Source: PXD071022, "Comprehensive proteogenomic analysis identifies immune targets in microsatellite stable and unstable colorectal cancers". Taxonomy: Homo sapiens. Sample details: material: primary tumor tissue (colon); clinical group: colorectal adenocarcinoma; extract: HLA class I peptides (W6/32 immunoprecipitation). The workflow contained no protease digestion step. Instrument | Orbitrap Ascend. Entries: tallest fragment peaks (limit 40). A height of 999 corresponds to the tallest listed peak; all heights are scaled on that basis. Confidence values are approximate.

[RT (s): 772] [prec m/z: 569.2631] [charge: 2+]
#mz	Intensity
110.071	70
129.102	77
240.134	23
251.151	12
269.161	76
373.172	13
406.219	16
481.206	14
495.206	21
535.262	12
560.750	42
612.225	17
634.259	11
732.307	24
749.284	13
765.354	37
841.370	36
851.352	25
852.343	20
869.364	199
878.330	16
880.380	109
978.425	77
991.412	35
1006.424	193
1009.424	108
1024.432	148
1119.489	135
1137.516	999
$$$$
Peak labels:
y2	269.161
y3	406.219
y4	535.262
y6	765.354
y7	880.380
y8	1009.424
b3	373.172
b6	732.307
b7	869.364
b8	1006.424
y2-H2O	251.151
y8-H2O	991.412
b2-H2O	240.134
b7-H2O	851.352
b7-NH3	852.343
b8-NH3++	495.206
a7	841.370
a8	978.425
parent-NH3++	560.750
parent	1137.516
imm. H	110.071
Sequences that fit: {"KEDTEEHHL": 0.99}
Modifications: none
Precursor mass error: +1.6 ppm
Intensity explained: 83%
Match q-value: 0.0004
Order not fixed by the main ion series: T4-E5